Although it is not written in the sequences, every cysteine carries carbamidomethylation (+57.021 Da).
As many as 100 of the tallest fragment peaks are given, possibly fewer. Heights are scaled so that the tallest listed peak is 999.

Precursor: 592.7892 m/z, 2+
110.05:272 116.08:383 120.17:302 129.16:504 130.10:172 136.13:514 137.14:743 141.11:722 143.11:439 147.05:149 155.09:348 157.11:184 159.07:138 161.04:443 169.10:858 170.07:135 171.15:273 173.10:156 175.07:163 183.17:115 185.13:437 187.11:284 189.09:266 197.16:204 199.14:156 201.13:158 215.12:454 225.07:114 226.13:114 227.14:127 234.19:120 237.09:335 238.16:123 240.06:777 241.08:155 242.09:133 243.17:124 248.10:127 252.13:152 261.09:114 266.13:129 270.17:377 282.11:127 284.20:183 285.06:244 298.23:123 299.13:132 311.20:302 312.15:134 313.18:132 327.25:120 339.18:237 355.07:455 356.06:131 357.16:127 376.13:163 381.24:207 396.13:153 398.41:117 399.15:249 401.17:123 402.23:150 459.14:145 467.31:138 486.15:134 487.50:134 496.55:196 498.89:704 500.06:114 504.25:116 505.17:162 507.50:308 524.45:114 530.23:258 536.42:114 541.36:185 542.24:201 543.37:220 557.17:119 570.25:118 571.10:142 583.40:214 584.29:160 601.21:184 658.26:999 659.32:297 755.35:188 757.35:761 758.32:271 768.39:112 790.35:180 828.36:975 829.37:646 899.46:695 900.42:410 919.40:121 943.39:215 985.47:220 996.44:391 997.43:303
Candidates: {"STPAAVGAMEDK(+8)": "99%"}
Mass error: +0.3 ppm | Share of listed intensity explained: 38% | Bond coverage: 10 of 11 | From protein: Testin (TES, Q9UGI8) | Species: Homo sapiens | Neutral mass: 1183.564 Da
Interpreted peaks: y1 (155.09) | y2 (270.17) | y3 (399.15) | y4 (530.23) | y5 (601.21) | y6 (658.26) | y7 (757.35) | y8 (828.36) | y9 (899.46) | y10 (996.44) | y10^2 (498.89) | b2 (189.09) | b4 (357.16) | y1-H2O (137.14) | y2-H2O (252.13) | b2-H2O (171.15) | b4-H2O (339.18) | b9-H2O (768.39) | a2 (161.04) | y6 13C (659.32) | y7 13C (758.32) | y8 13C (829.37) | y9 13C (900.42) | y10 13C (997.43)

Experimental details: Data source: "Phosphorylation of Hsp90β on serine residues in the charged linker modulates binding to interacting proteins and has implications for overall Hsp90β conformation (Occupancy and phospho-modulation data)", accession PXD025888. The sample analysed here came from Homo sapiens. Note that the instrument was Orbitrap Fusion. Low-resolution MS/MS; allow 0.5 m/z on fragment masses.